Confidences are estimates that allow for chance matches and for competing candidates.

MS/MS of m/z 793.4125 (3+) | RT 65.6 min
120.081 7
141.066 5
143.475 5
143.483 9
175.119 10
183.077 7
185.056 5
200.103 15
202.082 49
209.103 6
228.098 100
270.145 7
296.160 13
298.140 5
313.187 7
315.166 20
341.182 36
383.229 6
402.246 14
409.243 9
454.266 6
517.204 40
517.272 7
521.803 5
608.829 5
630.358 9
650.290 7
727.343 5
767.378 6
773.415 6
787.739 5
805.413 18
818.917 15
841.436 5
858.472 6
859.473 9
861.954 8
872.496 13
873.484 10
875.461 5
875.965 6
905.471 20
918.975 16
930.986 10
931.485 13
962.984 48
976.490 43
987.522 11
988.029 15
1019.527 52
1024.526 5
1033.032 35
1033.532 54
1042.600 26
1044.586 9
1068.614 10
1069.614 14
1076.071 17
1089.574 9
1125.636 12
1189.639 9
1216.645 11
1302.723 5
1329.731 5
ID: [Delta:H(2)C(2)]-SNILDSIC[Carbamidomethyl]FIM[Oxidation]GINKLDNIR [more likely than not, 70%]
Neutral mass: 2377.216 Da
Explained peaks:
mz,ion
120.081,imm(F)
175.119,y1
200.103,a2
228.098,b2
313.187,a3
341.182,b3
402.246,y3
454.266,b4
517.272,y4
521.803,y9++
630.358,y5
773.415,y13-CH4SO++
787.739,prec-NH3+++
805.413,y13++
861.954,y14++
872.496,y7
905.471,y15++
930.986,y16-CH4SO++
931.485,b16++
962.984,y16++
987.522,y17-CH4SO++
988.029,y17-CH4SO++ 13C
1019.527,y17++
1042.600,y9
1076.071,y18++
1125.636,y10-CH4SO
1189.639,y10
1302.723,y11

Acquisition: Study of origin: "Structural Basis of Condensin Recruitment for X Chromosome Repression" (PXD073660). Sample from Caenorhabditis elegans. Sample conditions: treatment: BS3 cross-linking; dose: 0.5 mM BS3; extract: in-gel trypsin digest of cross-linked bands. Digested with trypsin. Recorded on Orbitrap Ascend.